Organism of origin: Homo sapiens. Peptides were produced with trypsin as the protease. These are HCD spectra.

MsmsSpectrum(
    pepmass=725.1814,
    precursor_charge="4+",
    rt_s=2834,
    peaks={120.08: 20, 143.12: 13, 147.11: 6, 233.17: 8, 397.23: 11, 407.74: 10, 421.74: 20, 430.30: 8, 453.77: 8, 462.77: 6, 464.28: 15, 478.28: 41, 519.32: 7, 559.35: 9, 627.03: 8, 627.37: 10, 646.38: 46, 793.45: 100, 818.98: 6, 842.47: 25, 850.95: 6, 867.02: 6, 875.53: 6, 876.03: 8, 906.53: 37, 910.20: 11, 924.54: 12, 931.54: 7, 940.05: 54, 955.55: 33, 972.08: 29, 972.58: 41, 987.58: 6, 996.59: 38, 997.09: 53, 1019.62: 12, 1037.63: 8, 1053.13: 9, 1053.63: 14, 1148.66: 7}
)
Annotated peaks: y1 +K = 147.11 | y4 +GLI = 430.30 | y5 +E = 559.35 | y6 +S = 646.38 | y7 +F = 793.45 | y7²⁺ = 397.23 | y8 +L = 906.53 | y8²⁺ = 453.77 | y9 +I = 1019.62 | y10 +E = 1148.66 | y15²⁺ = 867.02 | y17²⁺ +PI = 972.08 | b5 = 478.28 | b9 = 842.47 | b9²⁺ = 421.74 | b10 +L = 955.55 | b16²⁺ = 818.98 | b17²⁺ +I = 875.53 | b18²⁺ +E = 940.05 | b18³⁺ = 627.03 | b19²⁺ +I = 996.59 | b20²⁺ +L = 1053.13 | b19-H2O²⁺ = 987.58 | a2 = 143.12 | imm F = 120.08 | b18³⁺ iso1 = 627.37 | b17²⁺ iso1 = 876.03 | y17²⁺ iso1 = 972.58 | b19²⁺ iso1 = 997.09 | b20²⁺ iso1 = 1053.63
Leading candidate: GIGIHHGGLLPILKETIEILFSEGLIK 99%
Mods: none | Precursor error: +6.0 ppm | Explained intensity: 88% | Protein match: Exosome RNA helicase MTR4 (MTREX, P42285) | Stretches of unproven order: G1-H5, H6-L9, P11-I12, L13-T16, G24-I26